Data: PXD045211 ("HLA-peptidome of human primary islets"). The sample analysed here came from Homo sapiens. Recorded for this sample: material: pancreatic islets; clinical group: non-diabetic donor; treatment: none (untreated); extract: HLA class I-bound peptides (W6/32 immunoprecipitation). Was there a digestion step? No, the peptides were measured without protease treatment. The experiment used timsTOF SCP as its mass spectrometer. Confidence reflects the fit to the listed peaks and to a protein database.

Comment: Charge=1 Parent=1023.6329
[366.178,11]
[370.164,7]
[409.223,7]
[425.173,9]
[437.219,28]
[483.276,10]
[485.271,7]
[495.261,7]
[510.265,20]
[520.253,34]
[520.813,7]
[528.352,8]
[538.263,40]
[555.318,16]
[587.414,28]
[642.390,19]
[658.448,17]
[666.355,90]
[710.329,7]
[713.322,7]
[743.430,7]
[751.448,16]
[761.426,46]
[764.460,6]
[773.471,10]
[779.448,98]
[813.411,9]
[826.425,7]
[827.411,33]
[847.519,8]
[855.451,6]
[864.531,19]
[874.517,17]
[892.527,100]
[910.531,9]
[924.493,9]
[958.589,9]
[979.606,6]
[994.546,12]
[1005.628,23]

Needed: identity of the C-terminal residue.
Leucine or isoleucine, L/I.

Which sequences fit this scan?
1) HLDATKLLL, 99%

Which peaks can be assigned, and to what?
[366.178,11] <b3>
[370.164,7] <?>
[409.223,7] <a4>
[425.173,9] <?>
[437.219,28] <b4>
[483.276,10] <?>
[485.271,7] <?>
[495.261,7] <?>
[510.265,20] <a5>
[520.253,34] <b5-H2O>
[520.813,7] <?>
[528.352,8] <?>
[538.263,40] <b5>
[555.318,16] <?>
[587.414,28] <y5>
[642.390,19] <?>
[658.448,17] <y6>
[666.355,90] <b6>
[710.329,7] <?>
[713.322,7] <?>
[743.430,7] <?>
[751.448,16] <a7>
[761.426,46] <b7-H2O>
[764.460,6] <?>
[773.471,10] <y7>
[779.448,98] <b7>
[813.411,9] <?>
[826.425,7] <?>
[827.411,33] <?>
[847.519,8] <?>
[855.451,6] <?>
[864.531,19] <a8>
[874.517,17] <b8-H2O>
[892.527,100] <b8>
[910.531,9] <?>
[924.493,9] <?>
[958.589,9] <?>
[979.606,6] <?>
[994.546,12] <?>
[1005.628,23] <p-H2O>

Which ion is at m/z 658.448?
m/z 658.448 represents y6, namely the last 6 residues (ATKLLL), charge 1+.